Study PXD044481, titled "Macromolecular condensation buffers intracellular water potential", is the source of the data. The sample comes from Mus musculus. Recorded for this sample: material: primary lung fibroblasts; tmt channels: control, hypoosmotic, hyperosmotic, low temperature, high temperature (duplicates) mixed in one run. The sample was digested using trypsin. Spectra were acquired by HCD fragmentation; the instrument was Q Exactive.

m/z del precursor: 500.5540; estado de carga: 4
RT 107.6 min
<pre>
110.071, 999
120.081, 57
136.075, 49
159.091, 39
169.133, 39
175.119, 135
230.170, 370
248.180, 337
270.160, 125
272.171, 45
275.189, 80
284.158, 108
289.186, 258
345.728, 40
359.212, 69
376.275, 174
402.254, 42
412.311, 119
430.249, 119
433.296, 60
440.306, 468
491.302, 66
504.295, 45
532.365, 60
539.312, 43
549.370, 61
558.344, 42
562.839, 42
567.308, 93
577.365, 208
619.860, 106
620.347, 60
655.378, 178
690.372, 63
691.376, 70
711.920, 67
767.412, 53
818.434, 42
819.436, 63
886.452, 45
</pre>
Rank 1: [+229.1629]-PLHLANK[+229.1629]FEDK[+229.1629]
Match probability: 99%
Mods: a TMT 6/10/11-plex tag on the N-terminus, a TMT 6/10/11-plex tag on K7 and a TMT 6/10/11-plex tag on K11; Formula: C84[13C]12H154N19[15N]3O23; Intensity explained: 65%; Protein's organism: Mus musculus; Observed mass: 1998.187 Da
Interpreted peaks: {"y1": 376.28, "y2": 491.30, "y3": 620.35, "y4": 767.41, "y5^2+": 562.84, "y6^2+": 619.86, "y7^2+": 655.38, "y8^2+": 711.92, "b2": 440.31, "b3": 577.37, "b3^2+": 289.19, "b4^2+": 345.73, "a2": 412.31, "a3": 549.37, "imm(H)": 110.07, "imm(F)": 120.08, "intact tag": 230.17}